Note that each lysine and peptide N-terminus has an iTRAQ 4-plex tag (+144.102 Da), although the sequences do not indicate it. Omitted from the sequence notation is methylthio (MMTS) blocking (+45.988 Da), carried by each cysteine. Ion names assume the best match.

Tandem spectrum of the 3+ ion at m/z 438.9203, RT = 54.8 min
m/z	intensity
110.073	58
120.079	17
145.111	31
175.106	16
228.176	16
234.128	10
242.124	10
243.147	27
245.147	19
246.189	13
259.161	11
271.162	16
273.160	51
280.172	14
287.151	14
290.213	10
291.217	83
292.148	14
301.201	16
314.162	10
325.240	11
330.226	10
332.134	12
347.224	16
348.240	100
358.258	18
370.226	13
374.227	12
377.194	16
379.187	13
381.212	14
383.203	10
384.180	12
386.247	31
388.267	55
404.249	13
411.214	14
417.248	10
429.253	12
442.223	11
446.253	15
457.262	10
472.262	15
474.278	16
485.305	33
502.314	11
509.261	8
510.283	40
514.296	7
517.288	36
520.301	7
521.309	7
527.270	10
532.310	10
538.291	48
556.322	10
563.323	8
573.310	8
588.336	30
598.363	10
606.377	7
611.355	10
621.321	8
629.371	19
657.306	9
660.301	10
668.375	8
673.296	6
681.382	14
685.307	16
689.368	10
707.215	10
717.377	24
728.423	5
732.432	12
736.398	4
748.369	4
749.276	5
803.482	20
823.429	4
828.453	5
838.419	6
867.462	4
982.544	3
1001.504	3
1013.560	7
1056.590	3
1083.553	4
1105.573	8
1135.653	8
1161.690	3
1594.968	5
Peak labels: {"291.22": "y1+", "348.24": "y2+", "485.31": "y3+", "243.15": "y3++", "386.25": "b2+", "517.29": "b3+", "588.34": "b4+", "717.38": "b5+", "330.23": "y2-H2O+", "358.26": "a2+", "110.07": "imm(H)", "145.11": "cleaved tag"}
Plausible peptides:
1) QIMAELHGK	99%
Mods: only the fixed ones | Formula: C52[13C]6H99N15[15N]2O15S | Cleavages seen: 7 of 8 | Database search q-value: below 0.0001 | Protein match: Pyruvate dehydrogenase (Acetyl-transferring) E1 component subunit alpha (DN052_00375, A0A2W1KGK7) | Location: 78-86 | Neutral mass: 1313.739 Da | Residues whose order the peaks leave open: Q1-I2

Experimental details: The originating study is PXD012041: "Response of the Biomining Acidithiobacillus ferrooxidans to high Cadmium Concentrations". The sample material stems from Acidithiobacillus ferrooxidans ATCC 53993. Conditions of this sample: strain: ATCC 53993; material: cells; itraq mix: control (114), adapted to 100 mM CdSO4 (115), 60 min shock in 75 mM CdSO4 (116). Proteins were digested with trypsin. Which instrument? TripleTOF 5600.